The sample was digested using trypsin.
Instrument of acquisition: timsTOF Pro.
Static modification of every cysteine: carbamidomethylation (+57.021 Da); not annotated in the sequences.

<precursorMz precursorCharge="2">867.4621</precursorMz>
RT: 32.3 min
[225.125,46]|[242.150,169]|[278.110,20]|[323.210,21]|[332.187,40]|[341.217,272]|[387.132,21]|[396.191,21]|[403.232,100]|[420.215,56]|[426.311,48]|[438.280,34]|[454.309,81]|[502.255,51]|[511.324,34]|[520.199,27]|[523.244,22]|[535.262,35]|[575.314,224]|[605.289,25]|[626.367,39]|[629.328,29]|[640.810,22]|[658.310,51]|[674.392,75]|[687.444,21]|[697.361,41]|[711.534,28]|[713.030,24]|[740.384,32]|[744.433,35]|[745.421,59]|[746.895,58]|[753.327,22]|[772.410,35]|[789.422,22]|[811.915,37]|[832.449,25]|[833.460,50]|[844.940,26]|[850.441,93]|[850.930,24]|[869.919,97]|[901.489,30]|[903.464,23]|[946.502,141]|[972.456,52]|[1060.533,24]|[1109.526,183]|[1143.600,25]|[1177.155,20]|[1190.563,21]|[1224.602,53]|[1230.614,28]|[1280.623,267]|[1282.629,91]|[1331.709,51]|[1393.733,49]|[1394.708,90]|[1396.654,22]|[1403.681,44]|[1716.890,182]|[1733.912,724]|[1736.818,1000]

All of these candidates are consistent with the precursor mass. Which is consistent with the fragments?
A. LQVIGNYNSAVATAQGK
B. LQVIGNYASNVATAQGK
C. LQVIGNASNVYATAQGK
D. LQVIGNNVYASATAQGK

The answer is A. The number of matched b and y ions is 18 for A, 16 for B, 13 for C and 13 for D.

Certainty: 99%
Identified fragments:
b2-NH3+ 225.13
b2+ 242.15
b3-H2O+ 323.21
y3+ 332.19
b3+ 341.22
y4+ 403.23
a4+ 426.31
b4+ 454.31
b5+ 511.32
y6+ 575.31
y13++ 640.81
y7+ 674.39
y14++ 697.36
y8+ 745.42
y15++ 746.90
y9+ 832.45
y10+ 946.50
b10+ 1060.53
y13+ 1280.62
b13+ 1331.71
y14+ 1393.73
prec+ 1733.91